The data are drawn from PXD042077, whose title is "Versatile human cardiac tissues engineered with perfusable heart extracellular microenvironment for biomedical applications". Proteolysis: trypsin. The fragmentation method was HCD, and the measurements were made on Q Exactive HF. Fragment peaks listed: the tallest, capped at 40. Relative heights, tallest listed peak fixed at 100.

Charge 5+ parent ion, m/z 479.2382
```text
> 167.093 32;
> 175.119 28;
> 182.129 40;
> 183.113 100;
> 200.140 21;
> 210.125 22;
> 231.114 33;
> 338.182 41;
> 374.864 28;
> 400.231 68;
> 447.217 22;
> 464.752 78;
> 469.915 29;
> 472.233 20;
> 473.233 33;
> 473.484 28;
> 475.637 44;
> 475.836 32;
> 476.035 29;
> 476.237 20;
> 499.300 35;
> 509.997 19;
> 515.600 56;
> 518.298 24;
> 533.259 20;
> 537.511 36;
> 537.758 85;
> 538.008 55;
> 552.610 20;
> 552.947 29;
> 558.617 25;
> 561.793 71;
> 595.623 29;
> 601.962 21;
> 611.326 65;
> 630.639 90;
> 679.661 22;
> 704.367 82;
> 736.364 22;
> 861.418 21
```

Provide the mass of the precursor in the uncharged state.
From (m/z − 1.00728) × 5 we get 2391.155 Da.

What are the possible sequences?
QVQFSEEHWVH(cam)ESGRPVQR
Confidence in the match: probable, 90%

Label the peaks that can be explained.
- 630.639: y15^3
- 704.367: y11^2
- 464.752: y8^2
- 561.793: y9^2
- 400.231: y7^2
- 611.326: y10^2
- 515.600: y12^3
- 475.637: precursor-H2O^5
- 338.182: b3-H2O
- 499.300: y4
- 475.836: precursor-NH3^5
- 469.915: y11^3
- 476.035: precursor-NH3^5 isotope
- 374.864: y9^3
- 175.119: y1
- 558.617: y13^3
- 679.661: y16^3
- 210.125: b2-H2O
- 200.140: a2
- 476.237: precursor-NH3^5 2nd isotope

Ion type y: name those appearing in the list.
y1, y4, y7, y8, y9, y10, y11, y12, y13, y15 and y16.